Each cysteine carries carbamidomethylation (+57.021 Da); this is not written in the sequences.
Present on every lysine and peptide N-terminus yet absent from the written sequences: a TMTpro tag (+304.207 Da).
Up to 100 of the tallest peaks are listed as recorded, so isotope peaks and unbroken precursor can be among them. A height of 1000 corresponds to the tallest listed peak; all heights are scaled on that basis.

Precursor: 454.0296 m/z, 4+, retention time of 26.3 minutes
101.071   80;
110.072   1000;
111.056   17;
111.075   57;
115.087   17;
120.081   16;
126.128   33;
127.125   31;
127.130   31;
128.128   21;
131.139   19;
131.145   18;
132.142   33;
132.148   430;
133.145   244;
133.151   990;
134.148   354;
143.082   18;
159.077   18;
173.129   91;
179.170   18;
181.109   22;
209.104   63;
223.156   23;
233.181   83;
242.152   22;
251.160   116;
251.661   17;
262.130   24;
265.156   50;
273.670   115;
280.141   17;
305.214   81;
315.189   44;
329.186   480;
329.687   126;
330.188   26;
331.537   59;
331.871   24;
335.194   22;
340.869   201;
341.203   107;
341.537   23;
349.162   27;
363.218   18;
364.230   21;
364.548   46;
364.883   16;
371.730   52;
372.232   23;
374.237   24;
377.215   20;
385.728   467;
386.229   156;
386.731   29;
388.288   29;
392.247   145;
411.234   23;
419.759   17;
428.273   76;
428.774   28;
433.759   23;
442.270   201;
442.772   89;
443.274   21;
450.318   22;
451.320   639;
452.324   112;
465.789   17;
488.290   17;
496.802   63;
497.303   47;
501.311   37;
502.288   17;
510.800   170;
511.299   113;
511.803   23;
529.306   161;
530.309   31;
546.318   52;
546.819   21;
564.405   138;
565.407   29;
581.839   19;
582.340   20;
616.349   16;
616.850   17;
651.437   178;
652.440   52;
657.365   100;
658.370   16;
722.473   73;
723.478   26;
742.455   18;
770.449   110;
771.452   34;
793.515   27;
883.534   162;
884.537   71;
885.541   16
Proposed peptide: SHQLIHAASLK
Probability correct: 99%
Runners-up: none
Modifications: only the fixed ones; Chemical formula: C69[13C]14H139N19[15N]4O21; Calculated monoisotopic mass: 1812.0867 Da; Intensity explained: 88%; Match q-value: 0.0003; Protein's organism: Homo sapiens; Observed mass: 1812.089 Da; Order not fixed by the main ion series: none
Fragment matches:
101.071,imm(Q)
110.072,imm(H)
111.075,imm(H) 13C
115.087,int. AA-CO
126.128,reporter ion
127.125,reporter ion
127.130,reporter ion
128.128,reporter ion
131.139,reporter ion
131.145,reporter ion
132.142,reporter ion
132.148,reporter ion
133.145,reporter ion
133.151,reporter ion
134.148,reporter ion
143.082,int. AA
159.077,int. AS
181.109,int. HA-CO
209.104,int. HA
242.152,int. QL
265.156,b2++
280.141,int. HAA
305.214,tag ion
329.186,b3++
329.687,b3++ 13C
330.188,b3++ 13C2
340.869,b6+++
341.203,b6+++ 13C
341.537,b6+++ 13C2
364.548,b7+++
364.883,b7+++ 13C
377.215,b4-NH3++
385.728,b4++
386.229,b4++ 13C
386.731,b4++ 13C2
392.247,b1
433.759,b5-NH3++
442.270,b5++
442.772,b5++ 13C
443.274,b5++ 13C2
451.320,y1
452.324,y1 13C
465.789,y6++
501.311,a2
502.288,b6-NH3++
510.800,b6++
511.299,b6++ 13C
511.803,b6++ 13C2
529.306,b2
530.309,b2 13C
546.318,b7++
546.819,b7++ 13C
564.405,y2
565.407,y2 13C
581.839,b8++
582.340,b8++ 13C
616.349,b9-H2O++
616.850,b9-H2O++ 13C
651.437,y3
652.440,y3 13C
657.365,b3
658.370,b3 13C
722.473,y4
723.478,y4 13C
742.455,a4
770.449,b4
771.452,b4 13C
793.515,y5
883.534,b5
884.537,b5 13C
885.541,b5 13C2

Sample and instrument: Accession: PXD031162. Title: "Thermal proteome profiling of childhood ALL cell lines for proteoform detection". Sample source (organism): Homo sapiens. Experimental condition: material: cells; health: childhood B cell precursor acute lymphoblastic leukemia; extract: soluble protein after heat treatment; fraction: 57. The proteins had been digested by trypsin. The instrument was Q Exactive HF, and the fragmentation method was HCD.